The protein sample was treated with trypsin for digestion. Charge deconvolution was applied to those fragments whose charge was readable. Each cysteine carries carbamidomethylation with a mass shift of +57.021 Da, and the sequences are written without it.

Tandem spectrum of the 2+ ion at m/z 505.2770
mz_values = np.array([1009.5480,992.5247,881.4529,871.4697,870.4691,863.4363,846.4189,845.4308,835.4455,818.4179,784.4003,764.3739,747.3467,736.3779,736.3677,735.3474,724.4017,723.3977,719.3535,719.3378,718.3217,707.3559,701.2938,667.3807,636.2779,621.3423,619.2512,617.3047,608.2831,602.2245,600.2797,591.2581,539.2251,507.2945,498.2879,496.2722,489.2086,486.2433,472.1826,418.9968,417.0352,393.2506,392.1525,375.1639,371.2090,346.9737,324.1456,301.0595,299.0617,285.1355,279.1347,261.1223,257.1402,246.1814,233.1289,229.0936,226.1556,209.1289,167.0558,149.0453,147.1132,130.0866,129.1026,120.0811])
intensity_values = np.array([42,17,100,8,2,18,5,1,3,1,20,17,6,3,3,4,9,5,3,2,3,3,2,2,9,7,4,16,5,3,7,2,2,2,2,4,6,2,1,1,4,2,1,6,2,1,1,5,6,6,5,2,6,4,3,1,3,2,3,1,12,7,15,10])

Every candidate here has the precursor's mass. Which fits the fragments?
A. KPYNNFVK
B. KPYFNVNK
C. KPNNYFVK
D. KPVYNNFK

The answer is A.

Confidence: 99%
Assigned peaks: 147.1132 -> y1, 246.1814 -> y2, 393.2506 -> y3, 507.2945 -> y4, 621.3423 -> y5, 784.4003 -> y6, 881.4529 -> y7, 226.1556 -> b2, 617.3047 -> b5, 764.3739 -> b6, 863.4363 -> b7, 129.1026 -> y1-H2O, 130.0866 -> y1-NH3, 209.1289 -> b2-NH3, 371.2090 -> b3-H2O, 600.2797 -> b5-NH3, 747.3467 -> b6-NH3, 845.4308 -> b7-H2O, 846.4189 -> b7-NH3, 736.3779 -> a6, 835.4455 -> a7, 496.2722 -> prec-H2O 2+, 1009.5480 -> prec, 229.0936 -> int NN, 233.1289 -> int PY-CO, 261.1223 -> int PY, 375.1639 -> int PYN, 489.2086 -> int PYNN, 539.2251 -> int YNNF, 636.2779 -> int PYNNF, 735.3474 -> int PYNNFV, 120.0811 -> immonium F